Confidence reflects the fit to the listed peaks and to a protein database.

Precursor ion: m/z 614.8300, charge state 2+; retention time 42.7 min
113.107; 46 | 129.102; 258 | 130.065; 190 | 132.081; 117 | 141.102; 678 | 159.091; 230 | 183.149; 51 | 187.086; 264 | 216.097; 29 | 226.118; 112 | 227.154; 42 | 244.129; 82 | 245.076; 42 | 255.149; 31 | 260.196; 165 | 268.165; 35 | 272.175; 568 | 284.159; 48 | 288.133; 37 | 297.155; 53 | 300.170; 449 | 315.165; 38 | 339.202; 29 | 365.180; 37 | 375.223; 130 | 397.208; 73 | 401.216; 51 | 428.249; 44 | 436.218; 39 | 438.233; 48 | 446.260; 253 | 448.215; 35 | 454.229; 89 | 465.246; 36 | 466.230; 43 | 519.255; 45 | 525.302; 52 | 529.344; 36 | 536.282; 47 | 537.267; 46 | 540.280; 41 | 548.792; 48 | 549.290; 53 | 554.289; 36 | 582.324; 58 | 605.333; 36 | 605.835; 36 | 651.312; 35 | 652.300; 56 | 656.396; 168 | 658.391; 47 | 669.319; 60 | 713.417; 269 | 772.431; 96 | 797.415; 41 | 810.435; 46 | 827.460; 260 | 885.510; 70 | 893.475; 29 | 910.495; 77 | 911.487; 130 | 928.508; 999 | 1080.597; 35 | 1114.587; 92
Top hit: LWTNGPIADKL at M+1
Confidence in the match: 0.90
Modified residues: none
Formula: C57H90N14O16
Protein match: Chymotrypsin-C (CTRC, Q99895)
Residues: 163-173
Protein's organism: Homo sapiens
Ion assignments: [(928.508, "y9"), (272.175, "a2"), (300.170, "b2"), (713.417, "y7"), (827.460, "y8"), (446.260, "y4"), (159.091, "imm(W)"), (656.396, "y6"), (260.196, "y2"), (911.487, "y9-17"), (375.223, "y3"), (1114.587, "y10"), (244.129, "int(DK)"), (910.495, "y9-18"), (397.208, "int(PIAD)"), (549.290, "b10^2+ 13C"), (525.302, "int(PIADK)"), (401.216, "b3"), (548.792, "b10^2+"), (810.435, "y8-17"), (428.249, "y4-18"), (540.280, "b10-17^2+"), (315.165, "int(ADK)"), (288.133, "int(WT)"), (605.835, "p-18^2+ 13C"), (605.333, "p-18^2+"), (268.165, "int(GPI)"), (216.097, "int(TN)"), (339.202, "int(GPIA)")]

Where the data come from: The sample analysed here came from Homo sapiens. Precursors were fragmented using HCD.